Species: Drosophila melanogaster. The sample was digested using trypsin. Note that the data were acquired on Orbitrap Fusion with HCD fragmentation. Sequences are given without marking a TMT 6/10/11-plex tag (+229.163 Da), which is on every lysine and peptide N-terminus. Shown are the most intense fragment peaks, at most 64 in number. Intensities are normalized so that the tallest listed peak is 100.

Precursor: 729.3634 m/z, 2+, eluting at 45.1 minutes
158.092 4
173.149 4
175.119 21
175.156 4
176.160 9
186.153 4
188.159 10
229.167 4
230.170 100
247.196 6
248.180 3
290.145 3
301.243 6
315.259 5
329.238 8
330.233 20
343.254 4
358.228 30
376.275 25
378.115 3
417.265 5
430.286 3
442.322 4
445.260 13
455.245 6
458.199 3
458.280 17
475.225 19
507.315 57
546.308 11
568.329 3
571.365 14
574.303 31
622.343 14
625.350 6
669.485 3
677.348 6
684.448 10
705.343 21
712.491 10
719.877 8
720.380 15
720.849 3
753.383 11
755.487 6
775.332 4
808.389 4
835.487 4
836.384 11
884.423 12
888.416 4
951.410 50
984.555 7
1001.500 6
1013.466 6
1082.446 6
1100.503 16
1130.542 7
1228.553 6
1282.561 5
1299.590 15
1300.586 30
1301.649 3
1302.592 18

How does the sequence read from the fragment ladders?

A neutral mass of 1456.712 Da follows from the precursor at m/z 729.3634 with charge 2+.

y ions, from the C-terminus, starting at water plus a proton (19.018):
y1 376.275: +357.257 = K(+229.16)
y2 507.315: +131.040 = M
y3 622.343: +115.028 = D
y4 753.383: +131.040 = M
y5 884.423: +131.040 = M
y6 1013.466: +129.043 = E
y7 1100.503: +87.037 = S
Mass difference, last y ion to MH+: 357.22 = Q with the terminal +229.16

The b series is read from the N-terminus and starts from a proton (1.007):
b1 358.228: +357.221 = Q with the terminal +229.16
b2 445.260: +87.032 = S
b3 574.303: +129.043 = E
b4 705.343: +131.040 = M
b5 836.384: +131.041 = M
b6 951.410: +115.026 = D
b7 1082.446: +131.036 = M
MH+ - H2O - last b ion: 357.26 = K(+229.16)

Peptide matched to the spectrum: QSEMMDMK, computed mass 1456.713 Da.

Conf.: firm
Ions assigned:
* 376.275 = y1 +K
* 507.315 = y2 +M
* 622.343 = y3 +D
* 753.383 = y4 +M
* 884.423 = y5 +M
* 1013.466 = y6 +E
* 1100.503 = y7 +S
* 358.228 = b1 +Q
* 445.260 = b2 +S
* 574.303 = b3 +E
* 705.343 = b4 +M
* 836.384 = b5 +M
* 951.410 = b6 +D
* 1082.446 = b7 +M
* 330.233 = a1
* 417.265 = a2
* 546.308 = a3
* 677.348 = a4
* 808.389 = a5
* 720.849 = precursor-17^2+
* 378.115 = internal-MMD
* 230.170 = tag ion